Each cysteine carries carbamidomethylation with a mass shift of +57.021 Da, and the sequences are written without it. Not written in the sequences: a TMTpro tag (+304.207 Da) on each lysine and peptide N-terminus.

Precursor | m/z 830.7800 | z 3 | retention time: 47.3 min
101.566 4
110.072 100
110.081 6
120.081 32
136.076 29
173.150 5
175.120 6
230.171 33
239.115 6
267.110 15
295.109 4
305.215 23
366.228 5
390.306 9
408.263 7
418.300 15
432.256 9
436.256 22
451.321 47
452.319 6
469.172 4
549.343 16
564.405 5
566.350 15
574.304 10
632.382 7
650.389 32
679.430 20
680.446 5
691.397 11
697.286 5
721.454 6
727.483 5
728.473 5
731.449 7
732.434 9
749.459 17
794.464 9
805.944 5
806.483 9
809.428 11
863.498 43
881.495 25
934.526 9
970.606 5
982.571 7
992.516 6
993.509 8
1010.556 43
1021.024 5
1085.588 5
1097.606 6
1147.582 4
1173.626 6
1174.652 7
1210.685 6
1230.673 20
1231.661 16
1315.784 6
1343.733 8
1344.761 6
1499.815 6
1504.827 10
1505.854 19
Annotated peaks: imm(H) (110.072); imm(F) (120.081); imm(Y) (136.076); internal HE-28 (239.115); internal HE (267.110); intact tag (305.215); a1 (408.263); b1 (436.256); y1 (451.321); internal HESD (469.172); b2 (549.343); y2 (566.350); y7^2 (574.304); b3-18 (632.382); b3 (650.389); y3 (679.430); b4-18 (731.449); b4 (749.459); y4 (794.464); b5 (806.483); b6 (863.498); y5 (881.495); a7 (982.571); y6-18 (992.516); y6-17 (993.509); b7 (1010.556); y7 (1147.582); b8 (1173.626); b9 (1230.673); b10 (1343.733)
What it could be:
1. MLTVGGFYGLHESDLDK (99%)
Mods: only the fixed ones
Molecular formula: C100[13C]14H178N22[15N]4O33S
Share of listed intensity explained: 68%
Residues whose order the peaks leave open: H11-E12

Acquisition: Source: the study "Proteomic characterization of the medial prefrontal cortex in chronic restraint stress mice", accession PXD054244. The origin of the sample is Mus musculus. The proteins had been digested by trypsin. Spectra were acquired on Orbitrap Fusion Lumos.